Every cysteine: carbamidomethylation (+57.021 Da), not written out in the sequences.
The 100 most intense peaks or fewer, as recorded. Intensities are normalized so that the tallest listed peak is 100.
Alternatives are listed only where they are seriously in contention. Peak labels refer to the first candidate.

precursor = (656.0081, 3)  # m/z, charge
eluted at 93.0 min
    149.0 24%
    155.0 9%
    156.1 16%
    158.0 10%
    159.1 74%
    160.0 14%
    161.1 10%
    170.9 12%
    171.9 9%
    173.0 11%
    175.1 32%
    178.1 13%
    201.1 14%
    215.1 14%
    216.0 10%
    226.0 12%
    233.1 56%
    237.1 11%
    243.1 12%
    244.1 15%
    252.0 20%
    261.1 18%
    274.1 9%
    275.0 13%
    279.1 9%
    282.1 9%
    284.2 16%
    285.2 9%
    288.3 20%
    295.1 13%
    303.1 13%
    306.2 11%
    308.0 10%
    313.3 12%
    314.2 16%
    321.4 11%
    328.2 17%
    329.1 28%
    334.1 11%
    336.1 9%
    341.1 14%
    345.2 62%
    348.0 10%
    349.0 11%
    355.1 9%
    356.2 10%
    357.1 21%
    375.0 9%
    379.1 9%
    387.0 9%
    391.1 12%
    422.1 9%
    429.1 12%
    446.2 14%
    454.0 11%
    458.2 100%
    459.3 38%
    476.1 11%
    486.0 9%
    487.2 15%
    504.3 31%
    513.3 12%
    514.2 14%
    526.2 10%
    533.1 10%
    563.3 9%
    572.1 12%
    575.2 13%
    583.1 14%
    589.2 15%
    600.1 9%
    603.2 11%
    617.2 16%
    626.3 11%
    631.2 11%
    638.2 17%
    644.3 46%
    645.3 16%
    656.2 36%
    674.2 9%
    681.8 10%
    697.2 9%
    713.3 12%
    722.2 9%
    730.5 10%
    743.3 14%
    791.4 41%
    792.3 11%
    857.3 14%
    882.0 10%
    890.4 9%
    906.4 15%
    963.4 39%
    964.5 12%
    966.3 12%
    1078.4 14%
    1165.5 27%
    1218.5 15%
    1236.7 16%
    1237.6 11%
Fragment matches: 175.1 y1; 288.3 y2; 345.2 y3; 458.2 y4; 644.3 y5; 791.4 y6; 906.4 y7; 963.4 y8; 1078.4 y9; 1165.5 y10; 1236.7 y11; 261.1 b2; 504.3 b4; 617.2 b5; 626.3 y5-H2O; 243.1 b2-H2O; 487.2 b4-NH3; 233.1 a2; 159.1 Imm-W; 459.3 y4+i; 645.3 y5+i; 792.3 y6+i; 964.5 y8+i; 1237.6 y11+i
Matches:
#1 FIENLLASDGDFWIGLR: 0.99
Mods: none
Molecular formula: C92H136N22O26
Calculated mass: 1964.9996 Da
Mass error: +1.5 ppm
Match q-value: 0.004
Measured neutral mass: 1965.002 Da
Stretches of unproven order: F1-I2, E3-N4

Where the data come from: Digestion of the proteins employed trypsin. Fragmentation was done with HCD. Expect fragment mass errors of up to 0.5 m/z.